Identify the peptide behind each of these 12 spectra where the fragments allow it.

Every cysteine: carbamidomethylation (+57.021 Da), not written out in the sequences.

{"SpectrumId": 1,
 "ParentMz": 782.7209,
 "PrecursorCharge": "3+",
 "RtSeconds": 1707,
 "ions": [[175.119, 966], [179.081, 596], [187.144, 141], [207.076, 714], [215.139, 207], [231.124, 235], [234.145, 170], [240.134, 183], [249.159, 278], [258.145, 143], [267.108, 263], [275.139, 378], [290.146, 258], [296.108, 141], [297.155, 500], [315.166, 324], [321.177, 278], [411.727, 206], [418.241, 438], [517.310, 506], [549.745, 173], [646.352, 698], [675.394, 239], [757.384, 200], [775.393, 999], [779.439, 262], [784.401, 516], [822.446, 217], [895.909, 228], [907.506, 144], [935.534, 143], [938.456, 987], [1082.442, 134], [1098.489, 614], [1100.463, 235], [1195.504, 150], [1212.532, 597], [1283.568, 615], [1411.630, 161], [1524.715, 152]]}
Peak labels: 175.119 y1 +R, 290.146 y2 +D, 418.241 y3 +K, 517.310 y4 +V, 646.352 y5 +E, 775.393 y6 +E, 938.456 y7 +Y, 1098.489 y8 +C, 549.745 y8^2, 1212.532 y9 +N, 1283.568 y10 +A, 1411.630 y11 +Q, 1524.715 y12 +L, 895.909 y14^2 +HE, 258.145 b2 +(carb)-LT, 315.166 b3 +G, 822.446 b7, 411.727 b7^2, 935.534 b8 +L, 757.384 y6-H2O, 1195.504 y9-NH3, 240.134 b2-H2O, 297.155 b3-H2O, 675.394 b6-H2O, 267.108 int(HE)
Assignment: (carb)-LTGIKHELQANCYEEVKDR
Probability correct: 99%
Chemical formula: C99H160N30O34S | Calculated monoisotopic mass: 2345.1434 Da | Error: -1.1 ppm

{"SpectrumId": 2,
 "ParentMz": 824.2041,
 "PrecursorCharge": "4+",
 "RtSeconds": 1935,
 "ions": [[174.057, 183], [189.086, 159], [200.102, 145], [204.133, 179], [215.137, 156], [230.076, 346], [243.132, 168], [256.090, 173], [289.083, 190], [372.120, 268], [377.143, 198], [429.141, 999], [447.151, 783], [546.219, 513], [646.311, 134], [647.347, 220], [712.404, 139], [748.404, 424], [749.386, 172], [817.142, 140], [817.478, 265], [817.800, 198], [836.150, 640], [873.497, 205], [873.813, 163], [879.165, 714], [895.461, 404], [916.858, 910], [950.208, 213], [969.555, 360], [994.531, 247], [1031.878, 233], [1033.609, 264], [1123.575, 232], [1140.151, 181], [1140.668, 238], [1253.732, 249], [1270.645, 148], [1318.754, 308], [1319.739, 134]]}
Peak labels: 204.133 y2 +GK, 1033.609 y19^2, 1140.151 y21^2 +NV, 817.142 y23^3 +GL, 1253.732 y24^2 +G, 836.150 y24^3, 879.165 y25^3 +E, 916.858 y26^3 +I, 174.057 b1 +(ac)-M, 289.083 b2 +D, 447.151 b4 +TG, 546.219 b5 +V, 372.120 b3-H2O, 429.141 b4-H2O, 215.137 int(TL), 243.132 int(IE), 817.478 y23^3 iso1
Assignment: (ac)-MDTGVIEGGLNVTLTIRLLMHGKEVGSIIGK
Probability correct: 90%
Chemical formula: C144H249N39O44S2 | Calculated monoisotopic mass: 3292.7887 Da | Error: -0.4 ppm

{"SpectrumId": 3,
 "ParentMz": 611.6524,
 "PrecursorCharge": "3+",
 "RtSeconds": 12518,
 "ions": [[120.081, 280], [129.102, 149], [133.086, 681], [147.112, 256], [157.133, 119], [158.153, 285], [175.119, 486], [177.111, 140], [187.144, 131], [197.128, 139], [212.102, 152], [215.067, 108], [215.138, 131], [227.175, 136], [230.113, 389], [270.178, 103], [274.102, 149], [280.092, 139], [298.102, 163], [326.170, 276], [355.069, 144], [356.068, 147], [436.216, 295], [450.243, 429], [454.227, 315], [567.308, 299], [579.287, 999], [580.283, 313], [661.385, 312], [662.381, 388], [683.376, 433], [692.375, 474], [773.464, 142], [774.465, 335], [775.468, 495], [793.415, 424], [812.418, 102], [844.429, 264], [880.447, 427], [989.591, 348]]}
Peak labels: 175.119 y1 +R, 450.243 y3 +FQ, 579.287 y4 +E, 692.375 y5 +I, 793.415 y6 +T, 880.447 y7 +S, 326.170 b3 +(pyro)-QLT, 454.227 b4 +Q, 567.308 b5 +I, 436.216 b4-H2O, 197.128 a2, 187.144 int(LT-CO), 212.102 int(TQ-H2O), 215.138 int(LT), 230.113 int(TQ), 274.102 int(DGT), 120.081 imm. F
Assignment: (pyro)-QLTQIDGTLSTIEFQR
Probability correct: 99%
Chemical formula: C80H129N21O28 | Calculated monoisotopic mass: 1831.9316 Da | Error: +2.1 ppm

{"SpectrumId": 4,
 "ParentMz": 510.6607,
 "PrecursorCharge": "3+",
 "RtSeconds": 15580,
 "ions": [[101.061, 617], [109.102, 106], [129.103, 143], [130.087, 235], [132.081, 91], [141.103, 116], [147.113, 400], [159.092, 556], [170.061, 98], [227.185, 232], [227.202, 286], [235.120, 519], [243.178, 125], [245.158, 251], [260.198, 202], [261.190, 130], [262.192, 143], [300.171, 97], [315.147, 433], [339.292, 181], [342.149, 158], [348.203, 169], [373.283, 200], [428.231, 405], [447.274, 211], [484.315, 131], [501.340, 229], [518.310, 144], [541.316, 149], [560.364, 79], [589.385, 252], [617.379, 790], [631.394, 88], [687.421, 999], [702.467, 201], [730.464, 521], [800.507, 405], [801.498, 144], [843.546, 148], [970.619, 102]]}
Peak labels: 147.113 y1 +K, 260.198 y2 +I, 373.283 y3 +I, 501.340 y4 +Q, 687.421 y5 +W, 800.507 y6 +L, 970.619 y8 +GL, 235.120 b2 +PH, 348.203 b3 +L, 447.274 b4 +V, 560.364 b5 +L, 617.379 b6 +G, 730.464 b7 +L, 843.546 b8 +L, 129.103 y1-H2O, 130.087 y1-NH3, 484.315 y4-NH3, 589.385 a6, 702.467 a7, 300.171 int(LW), 315.147 int(WQ), 428.231 int(LWQ), 541.316 int(LLWQ), 159.092 imm. W
Assignment: PHLVLGLLWQIIK
Probability correct: 99%
Chemical formula: C76H124N18O15 | Calculated monoisotopic mass: 1528.9494 Da | Error: +7.1 ppm

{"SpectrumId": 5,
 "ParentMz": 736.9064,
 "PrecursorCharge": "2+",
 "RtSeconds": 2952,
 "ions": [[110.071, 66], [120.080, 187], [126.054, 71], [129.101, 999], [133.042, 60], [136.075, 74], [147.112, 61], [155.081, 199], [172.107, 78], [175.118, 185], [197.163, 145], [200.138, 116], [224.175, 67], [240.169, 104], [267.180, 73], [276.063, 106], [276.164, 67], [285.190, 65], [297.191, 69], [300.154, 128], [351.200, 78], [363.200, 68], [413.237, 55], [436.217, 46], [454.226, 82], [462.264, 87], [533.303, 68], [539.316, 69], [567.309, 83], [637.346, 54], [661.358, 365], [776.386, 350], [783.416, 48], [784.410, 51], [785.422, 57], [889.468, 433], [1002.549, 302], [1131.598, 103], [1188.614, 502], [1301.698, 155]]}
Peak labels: 175.118 y1 +R, 276.164 y2 +T, 462.264 y4 +SV, 533.303 y5 +A, 661.358 y6 +Q, 776.386 y7 +D, 889.468 y8 +L, 1002.549 y9 +L, 1131.598 y10 +E, 1188.614 y11 +G, 1301.698 y12 +I, 172.107 b1 +(carb)-K, 285.190 b2 +I, 267.180 b2-H2O, 454.226 b4-NH3, 567.309 b5-NH3, 300.154 int(IGE), 413.237 int(IGEL)
Assignment: (carb)-KIGELLDQASVTR
Probability correct: 99%
Chemical formula: C62H109N19O22 | Calculated monoisotopic mass: 1471.7995 Da | Error: -0.8 ppm

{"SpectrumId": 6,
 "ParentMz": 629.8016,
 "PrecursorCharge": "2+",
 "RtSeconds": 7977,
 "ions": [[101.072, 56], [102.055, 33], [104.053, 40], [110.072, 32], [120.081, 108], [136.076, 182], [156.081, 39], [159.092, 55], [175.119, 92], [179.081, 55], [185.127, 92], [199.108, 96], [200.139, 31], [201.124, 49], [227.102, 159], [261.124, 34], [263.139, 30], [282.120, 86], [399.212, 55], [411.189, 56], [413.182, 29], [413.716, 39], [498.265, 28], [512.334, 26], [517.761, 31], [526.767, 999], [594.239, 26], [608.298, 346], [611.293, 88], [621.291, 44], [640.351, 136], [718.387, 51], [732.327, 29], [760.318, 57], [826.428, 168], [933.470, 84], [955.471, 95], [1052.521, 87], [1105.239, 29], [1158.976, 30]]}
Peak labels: 175.119 y1 +R, 399.212 y3 +SH, 640.351 y5 +LQ, 826.428 y6 +W, 413.716 y6^2, 955.471 y7 +E, 1052.521 y8 +P, 526.767 y8^2, 732.327 b5, 517.761 y8-H2O^2, 179.081 a1, 621.291 parent-NH3^2, 199.108 int(PE-CO), 227.102 int(PE), 413.182 int(PEW), 101.072 imm. Q, 102.055 imm. E, 110.072 imm. H, 136.076 imm. Y, 159.092 imm. W
Assignment: (carb)-YPEWLQSHR
Probability correct: 99%
Chemical formula: C57H79N17O16 | Calculated monoisotopic mass: 1257.5891 Da | Error: -0.3 ppm

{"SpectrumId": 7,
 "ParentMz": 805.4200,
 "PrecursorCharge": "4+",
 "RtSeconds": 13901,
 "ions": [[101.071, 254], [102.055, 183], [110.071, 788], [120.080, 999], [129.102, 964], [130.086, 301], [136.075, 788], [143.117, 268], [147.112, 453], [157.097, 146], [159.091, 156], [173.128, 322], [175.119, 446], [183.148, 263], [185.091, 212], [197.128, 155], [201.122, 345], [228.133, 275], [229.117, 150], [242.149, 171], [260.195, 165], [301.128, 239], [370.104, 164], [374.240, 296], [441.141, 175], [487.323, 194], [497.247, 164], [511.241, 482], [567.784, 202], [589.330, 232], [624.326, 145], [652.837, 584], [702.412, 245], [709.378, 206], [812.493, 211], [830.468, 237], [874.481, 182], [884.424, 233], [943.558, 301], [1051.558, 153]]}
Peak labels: 147.112 y1 +K, 260.195 y2 +L, 374.240 y3 +N, 487.323 y4 +I, 874.481 y7 +NCI, 301.128 b2 +HY, 884.424 b7, 511.241 b8^2 +H, 567.784 b9^2 +I, 624.326 b10^2 +L, 652.837 b11^2 +G, 709.378 b12^2 +I, 129.102 y1-H2O, 130.086 y1-NH3, 157.097 int(SP-CO), 185.091 int(SP), 201.122 int(LD-CO), 228.133 int(LN), 229.117 int(LD), 242.149 int(QL), 101.071 imm. Q, 102.055 imm. E, 110.071 imm. H, 136.075 imm. Y
Assignment: HYLDQLNHILGILGSPSQEDLNCIINLK at M+1
Probability correct: 45%
Competing matches: HYLDQLNHILGILGSPSQ(deam)EDLNCIINLK (40%)
A deamidated peptide is hard to tell from a heavier isotope of the unmodified one.

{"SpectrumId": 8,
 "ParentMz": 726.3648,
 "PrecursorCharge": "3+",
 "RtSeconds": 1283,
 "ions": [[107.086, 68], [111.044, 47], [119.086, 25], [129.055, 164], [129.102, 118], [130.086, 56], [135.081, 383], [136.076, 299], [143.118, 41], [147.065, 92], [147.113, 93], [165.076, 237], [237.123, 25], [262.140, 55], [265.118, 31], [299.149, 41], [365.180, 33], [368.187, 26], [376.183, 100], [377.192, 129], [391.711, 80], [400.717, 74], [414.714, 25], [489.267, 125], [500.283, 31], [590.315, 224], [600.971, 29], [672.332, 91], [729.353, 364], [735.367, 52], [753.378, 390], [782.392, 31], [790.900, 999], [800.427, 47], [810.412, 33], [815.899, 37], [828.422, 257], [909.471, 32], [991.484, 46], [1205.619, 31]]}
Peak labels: 147.113 y1 +K, 262.140 y2 +D, 376.183 y3 +N, 489.267 y4 +L, 590.315 y5 +T, 753.378 y6 +Y, 377.192 y6^2, 909.471 y8 +GV, 790.900 y14^2, 129.102 y1-H2O, 130.086 y1-NH3, 735.367 y6-H2O, 368.187 y6-H2O^2, 782.392 y14-NH3^2, 237.123 int(YT-CO), 265.118 int(YT), 500.283 int(LRTE), 136.076 imm. Y
Assignment: NYYRLRTEGDGVYTLNDK
Probability correct: 90%
Chemical formula: C95H145N27O32 | Calculated monoisotopic mass: 2176.0549 Da | Error: +8.1 ppm

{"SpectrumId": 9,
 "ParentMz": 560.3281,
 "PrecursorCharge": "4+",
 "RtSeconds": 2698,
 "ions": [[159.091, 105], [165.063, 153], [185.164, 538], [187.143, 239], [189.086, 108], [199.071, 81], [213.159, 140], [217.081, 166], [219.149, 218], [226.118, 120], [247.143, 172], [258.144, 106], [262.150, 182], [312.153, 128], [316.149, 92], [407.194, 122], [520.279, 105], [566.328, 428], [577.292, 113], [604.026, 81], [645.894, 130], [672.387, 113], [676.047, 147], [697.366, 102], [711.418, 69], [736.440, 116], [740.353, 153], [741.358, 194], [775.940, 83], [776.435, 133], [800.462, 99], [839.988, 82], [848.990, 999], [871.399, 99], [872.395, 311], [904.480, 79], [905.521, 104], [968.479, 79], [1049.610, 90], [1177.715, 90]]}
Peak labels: 407.194 y3 +MEK, 520.279 y4 +L, 672.387 y11^2, 736.440 y12^2 +K, 800.462 y13^2 +Q, 848.990 y14^2 +P, 566.328 y14^3, 604.026 y15^3 +L, 676.047 y17^3 +DT, 213.159 b2 +LV, 258.144 y2-H2O, 839.988 y14-H2O^2, 185.164 a2, 189.086 int(DT-CO), 199.071 int(DT-H2O), 217.081 int(DT), 226.118 int(PQ), 316.149 int(VDT)
Assignment: LVDTLPQKPRESIIKLMEK
Probability correct: 90%
Chemical formula: C100H176N26O29S | Calculated monoisotopic mass: 2237.2817 Da | Error: +0.7 ppm

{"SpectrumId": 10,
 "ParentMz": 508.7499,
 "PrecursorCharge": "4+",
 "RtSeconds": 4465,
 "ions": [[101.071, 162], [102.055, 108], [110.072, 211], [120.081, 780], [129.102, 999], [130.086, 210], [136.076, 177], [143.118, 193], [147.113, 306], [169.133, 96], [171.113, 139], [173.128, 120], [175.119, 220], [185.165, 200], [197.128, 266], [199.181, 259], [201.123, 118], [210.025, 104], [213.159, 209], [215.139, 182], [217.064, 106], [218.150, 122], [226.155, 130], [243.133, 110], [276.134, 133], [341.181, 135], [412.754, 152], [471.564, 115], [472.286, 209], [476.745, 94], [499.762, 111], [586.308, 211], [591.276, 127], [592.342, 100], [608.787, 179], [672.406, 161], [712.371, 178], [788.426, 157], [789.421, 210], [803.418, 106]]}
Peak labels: 147.113 y1 +K, 712.371 y6, 608.787 y10^2, 471.564 y12^3 +PV, 243.133 b2 +EL, 129.102 y1-H2O, 130.086 y1-NH3, 102.055 a1, 215.139 a2, 341.181 int(DKP), 110.072 imm. H, 120.081 imm. F
Assignment: ELFQ(deam)TPVCTDKPTTHEK
Probability correct: 70%
Competing matches: ELFQTPVCTDKPTTHEK at M+1 (20%)
A deamidated peptide is hard to tell from a heavier isotope of the unmodified one.

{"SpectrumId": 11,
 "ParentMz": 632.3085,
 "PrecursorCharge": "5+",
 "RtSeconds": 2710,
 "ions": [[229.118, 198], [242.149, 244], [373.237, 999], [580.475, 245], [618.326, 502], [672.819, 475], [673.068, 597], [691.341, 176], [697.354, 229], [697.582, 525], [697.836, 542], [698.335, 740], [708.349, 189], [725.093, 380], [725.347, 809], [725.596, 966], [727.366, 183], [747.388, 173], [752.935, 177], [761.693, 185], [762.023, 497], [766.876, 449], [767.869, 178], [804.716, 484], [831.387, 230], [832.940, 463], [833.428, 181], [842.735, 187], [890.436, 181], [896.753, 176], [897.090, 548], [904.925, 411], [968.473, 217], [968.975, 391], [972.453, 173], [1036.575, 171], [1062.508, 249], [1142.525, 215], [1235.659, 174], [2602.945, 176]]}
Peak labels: 373.237 y6^2, 1235.659 y10, 618.326 y10^2, 698.335 y11^2 +C, 766.876 y12^2 +H, 831.387 y13^2 +E, 904.925 y14^2 +F, 968.975 y15^2 +K, 708.349 y16^3 +W, 761.693 y17^3 +C, 842.735 y19^3 +N(deam)K, 897.090 y20^3 +Y, 242.149 b3 +AGL, 762.023 y17^3 iso1
Assignment: AGLQVYN(deam)KCWKFEHCNFNDVTTRLR
Probability correct: 65%
Competing matches: AGLQ(deam)VYNKCWKFEHCNFNDVTTRLR (30%)
These differ only in where the modification sits.

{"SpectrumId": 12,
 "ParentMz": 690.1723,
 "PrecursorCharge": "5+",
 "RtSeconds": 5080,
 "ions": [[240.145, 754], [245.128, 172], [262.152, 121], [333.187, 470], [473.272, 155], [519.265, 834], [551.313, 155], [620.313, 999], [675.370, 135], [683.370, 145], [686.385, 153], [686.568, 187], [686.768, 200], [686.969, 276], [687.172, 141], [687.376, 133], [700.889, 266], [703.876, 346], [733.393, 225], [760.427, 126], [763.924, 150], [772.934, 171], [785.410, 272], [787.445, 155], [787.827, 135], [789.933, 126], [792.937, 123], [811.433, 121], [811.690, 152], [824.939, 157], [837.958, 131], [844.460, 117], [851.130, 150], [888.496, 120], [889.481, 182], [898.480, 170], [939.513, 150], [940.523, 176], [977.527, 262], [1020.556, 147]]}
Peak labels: 262.152 y2 +SR, 333.187 y3 +A, 519.265 y4 +W, 620.313 y5 +T, 733.393 y6 +L, 703.876 y11^2, 760.427 y12^2 +L, 824.939 y13^2 +E, 977.527 y24^3, 844.460 b8, 763.924 b13^2, 851.130 b22^3, 245.128 y2-NH3, 686.568 parent-H2O^5, 686.768 parent-NH3^5, 787.445 int(PREKYL), 686.969 parent-NH3^5 iso1, 687.172 parent-NH3^5 iso2, 687.376 parent-NH3^5 iso3
Assignment: GFSPKDVLVRWLQGSQELPREKYLTWASR
Probability correct: 90%
Chemical formula: C158H244N44O43 | Calculated monoisotopic mass: 3445.8259 Da | Error: -0.2 ppm

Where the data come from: Biological source: Homo sapiens. Digestion enzyme: trypsin. Fragmentation | HCD.